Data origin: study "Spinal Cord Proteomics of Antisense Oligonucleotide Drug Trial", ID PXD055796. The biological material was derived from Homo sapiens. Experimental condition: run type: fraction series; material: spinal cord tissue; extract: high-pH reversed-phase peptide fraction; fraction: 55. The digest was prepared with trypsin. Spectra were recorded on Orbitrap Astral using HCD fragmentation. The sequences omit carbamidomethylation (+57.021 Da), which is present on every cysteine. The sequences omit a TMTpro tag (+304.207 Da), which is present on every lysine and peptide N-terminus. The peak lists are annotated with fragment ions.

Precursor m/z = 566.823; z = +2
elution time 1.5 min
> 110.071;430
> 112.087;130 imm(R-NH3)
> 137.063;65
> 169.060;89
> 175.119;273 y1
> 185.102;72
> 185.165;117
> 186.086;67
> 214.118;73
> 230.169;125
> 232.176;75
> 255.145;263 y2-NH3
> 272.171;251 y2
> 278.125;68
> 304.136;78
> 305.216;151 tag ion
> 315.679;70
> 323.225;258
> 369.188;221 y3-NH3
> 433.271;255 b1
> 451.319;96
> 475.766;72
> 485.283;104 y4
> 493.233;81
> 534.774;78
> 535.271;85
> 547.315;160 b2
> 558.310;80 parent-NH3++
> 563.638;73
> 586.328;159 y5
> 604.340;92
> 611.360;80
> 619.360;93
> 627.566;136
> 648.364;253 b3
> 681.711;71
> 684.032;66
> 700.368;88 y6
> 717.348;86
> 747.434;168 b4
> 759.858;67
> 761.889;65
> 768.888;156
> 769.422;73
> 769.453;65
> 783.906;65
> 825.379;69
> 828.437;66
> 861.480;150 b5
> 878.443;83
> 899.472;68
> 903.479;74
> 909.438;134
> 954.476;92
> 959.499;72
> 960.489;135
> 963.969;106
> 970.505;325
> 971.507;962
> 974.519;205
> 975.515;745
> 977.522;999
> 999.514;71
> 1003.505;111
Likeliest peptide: QNTVNPR
Chance of being right: 99%
Chemical formula: C41[13C]7H82N14[15N]2O15 | Backbone bonds with an ion: 6 of 6 | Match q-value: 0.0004 | Source protein: Elongator complex protein 2 (ELP2, Q6IA86) | Protein positions: 370-376 | Species: Homo sapiens | Neutral mass: 1131.631 Da | Residues the ladder does not order: none